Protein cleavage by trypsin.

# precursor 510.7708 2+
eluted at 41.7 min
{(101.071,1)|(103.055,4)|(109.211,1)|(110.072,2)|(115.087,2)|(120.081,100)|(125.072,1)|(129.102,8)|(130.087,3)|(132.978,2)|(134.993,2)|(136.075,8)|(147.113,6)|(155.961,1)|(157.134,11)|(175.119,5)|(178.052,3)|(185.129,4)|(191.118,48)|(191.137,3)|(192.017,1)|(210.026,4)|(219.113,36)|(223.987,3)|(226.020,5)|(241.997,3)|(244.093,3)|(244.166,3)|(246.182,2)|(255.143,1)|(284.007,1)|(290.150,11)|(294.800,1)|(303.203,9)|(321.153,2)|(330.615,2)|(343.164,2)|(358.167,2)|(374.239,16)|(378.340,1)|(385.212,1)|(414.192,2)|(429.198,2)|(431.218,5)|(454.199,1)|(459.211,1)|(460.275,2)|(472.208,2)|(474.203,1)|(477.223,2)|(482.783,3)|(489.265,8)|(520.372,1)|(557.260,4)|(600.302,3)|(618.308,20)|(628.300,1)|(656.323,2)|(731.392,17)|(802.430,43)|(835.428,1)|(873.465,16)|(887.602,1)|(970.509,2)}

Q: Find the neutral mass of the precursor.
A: A neutral mass of 1019.527 Da follows from (m/z − 1.00728) × 2.

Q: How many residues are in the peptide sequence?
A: 10 residues.

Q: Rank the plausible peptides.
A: FAALQ[+0.9840]DAGVK [99%]

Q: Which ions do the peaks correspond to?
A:
imm. F	120.081
a2+	191.118
y8+	802.430
b2+	219.113
y6+	618.308
y7+	731.392
y4+	374.239
y9+	873.465
b3+	290.150
int. AL-CO	157.134
y3+	303.203
y5+	489.265
y1-H2O+	129.102
y1+	147.113
int. AL	185.129
y6-H2O+	600.302
y1-NH3+	130.087
int. DAG	244.093
int. ALQ[+0.9840]D	429.198
y2+	246.182
int. DAGV	343.164